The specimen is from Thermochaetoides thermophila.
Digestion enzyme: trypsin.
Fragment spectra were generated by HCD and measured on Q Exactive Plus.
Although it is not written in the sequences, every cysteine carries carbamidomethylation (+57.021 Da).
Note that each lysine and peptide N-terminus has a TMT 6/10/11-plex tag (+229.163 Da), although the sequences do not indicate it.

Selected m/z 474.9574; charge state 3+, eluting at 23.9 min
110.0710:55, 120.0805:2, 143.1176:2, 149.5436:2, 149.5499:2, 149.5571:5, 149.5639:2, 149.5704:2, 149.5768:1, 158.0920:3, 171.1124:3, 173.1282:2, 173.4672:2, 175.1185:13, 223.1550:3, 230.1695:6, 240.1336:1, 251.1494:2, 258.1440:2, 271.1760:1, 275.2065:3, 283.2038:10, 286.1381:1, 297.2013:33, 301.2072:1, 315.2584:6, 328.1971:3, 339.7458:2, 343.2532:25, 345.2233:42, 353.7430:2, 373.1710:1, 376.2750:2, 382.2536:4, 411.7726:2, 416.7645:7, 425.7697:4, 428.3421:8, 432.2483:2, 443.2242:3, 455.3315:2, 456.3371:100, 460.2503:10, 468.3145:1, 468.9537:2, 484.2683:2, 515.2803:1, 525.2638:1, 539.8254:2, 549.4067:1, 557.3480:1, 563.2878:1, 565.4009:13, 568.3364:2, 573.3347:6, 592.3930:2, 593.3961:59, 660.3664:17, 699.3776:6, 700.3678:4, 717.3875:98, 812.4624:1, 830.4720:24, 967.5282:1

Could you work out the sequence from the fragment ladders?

Neutral precursor mass: 1421.850 Da, from m/z 474.9574 at charge 3+.

For the y series, read from the C-terminus and start from water plus a proton (19.018):
y1 175.1185: +156.1007 = R
y3 345.2233: +170.1048 = a gap that fits A + V, or G + L/I (order open)
y4 460.2503: +115.0270 = D
y5 573.3347: +113.0844 = L/I
y6 660.3664: +87.0317 = S
y7 717.3875: +57.0211 = G
y8 830.4720: +113.0845 = L/I
y9 967.5282: +137.0562 = H
From the final y ion to the full peptide (MH+): 455.33 = tentatively L/I + L/I, after taking off the terminal +229.16

b ions: N-terminus first, starting mass one proton (1.007):
b1 343.2532: +342.2459 = L/I with the terminal +229.16
b2 456.3371: +113.0839 = L/I
b3 593.3961: +137.0590 = H

These singly charged ions give only part of the sequence: LLHLGSLD[170.1048 Da]R. Read L as L or I.

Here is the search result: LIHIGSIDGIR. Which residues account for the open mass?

170.1048 Da is GI, whose residues add up to 170.106.
Its calculated mass is 1421.856 Da, and the precursor gives 1421.850.

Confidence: 0.99
Peak assignments: 175.1185 -> y1 | 345.2233 -> y3 | 460.2503 -> y4 | 573.3347 -> y5 | 660.3664 -> y6 | 717.3875 -> y7 | 830.4720 -> y8 | 967.5282 -> y9 | 484.2683 -> y9^2 | 343.2532 -> b1 | 456.3371 -> b2 | 593.3961 -> b3 | 297.2013 -> b3^2 | 353.7430 -> b4^2 | 382.2536 -> b5^2 | 425.7697 -> b6^2 | 539.8254 -> b8^2 | 568.3364 -> b9^2 | 158.0920 -> y1-NH3 | 271.1760 -> y2-NH3 | 328.1971 -> y3-NH3 | 443.2242 -> y4-NH3 | 699.3776 -> y7-H2O | 812.4624 -> y8-H2O | 416.7645 -> b6-H2O^2 | 315.2584 -> a1 | 428.3421 -> a2 | 565.4009 -> a3 | 468.9537 -> precursor-H2O^3 | 143.1176 -> int(IG-CO) | 171.1124 -> int(IG) | 223.1550 -> int(IH-CO) | 240.1336 -> int(IGS-H2O) | 251.1494 -> int(IH) | 258.1440 -> int(IGS) | 286.1381 -> int(IDG) | 373.1710 -> int(GSID) | 110.0710 -> imm H | 230.1695 -> whole tag